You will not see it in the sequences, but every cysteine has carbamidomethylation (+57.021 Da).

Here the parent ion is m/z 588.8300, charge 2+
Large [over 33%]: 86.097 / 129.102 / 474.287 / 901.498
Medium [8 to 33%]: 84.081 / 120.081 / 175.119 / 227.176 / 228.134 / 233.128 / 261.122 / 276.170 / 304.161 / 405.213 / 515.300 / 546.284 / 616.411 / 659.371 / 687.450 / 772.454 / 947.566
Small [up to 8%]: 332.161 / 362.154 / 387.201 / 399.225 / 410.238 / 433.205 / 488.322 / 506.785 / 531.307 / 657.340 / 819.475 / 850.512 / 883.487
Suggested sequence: FKEILLEER - strong
Elemental formula: C54H89N13O16 | Share of listed intensity explained: 51% | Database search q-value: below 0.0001 | From protein: Phosphoethanolamine N-methyltransferase 2 (pmt-2, Q22993) | Species: Caenorhabditis elegans | Measured neutral mass: 1175.645 Da
Peak annotations: y1 (175.119), y2 (304.161), y3 (433.205), y4 (546.284), y5 (659.371), y6 (772.454), y7 (901.498), y8^2+ (515.300), b2 (276.170), b3 (405.213), y7-18 (883.487), y8-17^2+ (506.785), b3-18 (387.201), internal IL (227.176), imm. K-17 (84.081), imm. L/I (86.097), imm. F (120.081)

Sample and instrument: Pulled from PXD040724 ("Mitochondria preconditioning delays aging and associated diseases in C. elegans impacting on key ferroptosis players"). Organism of origin: Caenorhabditis elegans. Sample conditions: material: whole worms; extract: tryptic digest of worm lysate. Cleaved with trypsin. The instrument used was Q Exactive.